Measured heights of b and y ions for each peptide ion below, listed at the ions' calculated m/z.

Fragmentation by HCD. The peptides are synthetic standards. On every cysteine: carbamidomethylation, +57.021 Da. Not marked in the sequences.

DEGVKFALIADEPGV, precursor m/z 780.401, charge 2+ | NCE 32
* 118.086|1 y1
* 175.108|5 y2
* 245.077|4 b2
* 272.160|100 y3
* 302.098|5 b3
* 374.187|1 b7^2
* 401.167|3 b4
* 430.729|1 b8^2
* 487.271|1 b9^2
* 522.790|1 b10^2
* 529.262|1 b5
* 587.267|1 y6
* 676.330|3 b6
* 700.351|1 y7
* 747.367|6 b7
* 860.451|10 b8
* 973.535|7 b9
* 1044.572|4 b10
* 1159.599|5 b11
* 1288.642|9 b12

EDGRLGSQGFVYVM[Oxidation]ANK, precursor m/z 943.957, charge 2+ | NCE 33
* 147.113|25 y1
* 261.156|68 y2
* 332.193|83 y3
* 458.199|15 b4
* 479.228|27 y4
* 524.246|17 b10^2
* 655.312|20 b12^2
* 741.360|22 y6
* 821.922|26 y15^2
* 1047.485|23 b10
* 1146.554|100 b11
* 1309.617|62 b12
* 1408.686|16 b13

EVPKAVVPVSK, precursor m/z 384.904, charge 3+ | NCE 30
* 147.113|9 y1
* 215.637|49 y4^2
* 229.118|5 b2
* 234.145|71 y2
* 333.213|20 y3
* 414.271|7 y8^2
* 430.266|100 y4
* 462.797|9 y9^2
* 525.303|2 b5
* 529.334|8 y5
* 624.372|7 b6
* 628.403|4 y6
* 699.440|13 y7
* 827.535|1 y8

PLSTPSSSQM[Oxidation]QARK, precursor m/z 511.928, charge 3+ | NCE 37
* 147.113|5 y1
* 211.144|37 b2
* 298.176|12 b3
* 303.214|10 y2
* 325.176|2 y5^2
* 374.251|12 y3
* 389.205|2 y6^2
* 399.224|12 b4
* 432.721|5 y7^2
* 476.237|13 y8^2
* 502.310|22 y4
* 519.753|15 y9^2
* 568.280|100 y10^2
* 583.309|2 b6
* 618.804|11 y11^2
* 649.345|18 y5
* 662.320|7 y12^2
* 670.341|1 b7
* 718.862|3 y13^2
* 757.373|1 b8
* 777.404|9 y6
* 864.436|13 y7
* 951.468|17 y8
* 1038.500|19 y9
* 1135.552|21 y10
* 1236.600|1 y11

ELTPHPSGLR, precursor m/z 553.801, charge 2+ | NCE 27
* 175.119|5 y1
* 243.134|25 b2
* 265.158|1 y5^2
* 288.203|1 y2
* 333.688|28 y6^2
* 344.182|11 b3
* 345.224|1 y3
* 382.214|100 y7^2
* 432.257|3 y4
* 432.738|34 y8^2
* 489.280|6 y9^2
* 529.309|75 y5
* 578.293|9 b5
* 666.368|10 y6
* 675.346|1 b6
* 763.421|73 y7
* 819.400|1 b8
* 864.469|14 y8
* 932.484|1 b9
* 977.553|1 y9

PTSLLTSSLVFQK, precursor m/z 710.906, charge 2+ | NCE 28
* 147.113|31 y1
* 199.108|52 b2
* 275.171|21 y2
* 286.140|28 b3
* 399.224|56 b4
* 422.240|48 y3
* 512.308|41 b5
* 521.308|20 y4
* 613.356|16 b6
* 634.392|13 y5
* 721.424|18 y6
* 808.456|46 y7
* 909.504|100 y8
* 1022.588|59 y9
* 1222.704|59 y11

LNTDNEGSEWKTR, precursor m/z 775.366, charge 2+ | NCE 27
* 228.134|22 b2
* 276.167|23 y2
* 444.209|17 b4
* 553.765|22 y9^2
* 590.341|34 y4
* 661.802|100 y11^2
* 718.824|58 y12^2
* 863.437|64 y7
* 992.480|24 y8
* 1106.522|36 y9
* 1221.549|29 y10
* 1322.597|37 y11

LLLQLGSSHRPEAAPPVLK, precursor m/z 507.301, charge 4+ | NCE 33
* 147.113|41 y1
* 227.175|69 b2
* 260.197|29 y2
* 277.189|4 y5^2
* 340.259|4 b3
* 434.582|4 y12^3
* 456.318|6 y4
* 461.274|5 y9^2
* 463.593|4 y13^3
* 468.318|5 b4
* 482.600|7 y14^3
* 520.295|20 y15^3
* 539.324|8 y10^2
* 553.371|22 y5
* 562.981|11 y16^3
* 589.669|6 b17^3
* 600.676|39 y17^3
* 607.854|10 y11^2
* 638.370|19 y18^3
* 651.370|13 y12^2
* 694.886|13 y13^2
* 723.397|84 y14^2
* 737.412|11 b14^2
* 779.939|100 y15^2
* 843.968|19 y16^2
* 921.540|4 y9

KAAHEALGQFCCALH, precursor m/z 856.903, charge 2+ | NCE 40
* 156.077|100 y1
* 200.139|1 b2
* 269.161|16 y2
* 271.176|4 b3
* 340.198|7 y3
* 361.203|1 b7^2
* 389.714|1 b8^2
* 408.235|9 b4
* 453.743|6 b9^2
* 500.229|5 y4
* 527.277|3 b10^2
* 537.278|7 b5
* 607.293|1 b11^2
* 608.315|7 b6
* 660.259|4 y5
* 721.399|7 b7
* 778.421|3 b8
* 807.328|2 y6
* 906.479|8 b9
* 992.408|3 y8
* 1053.548|3 b10
* 1105.492|1 y9
* 1176.529|1 y10
* 1213.578|1 b11
* 1305.571|1 y11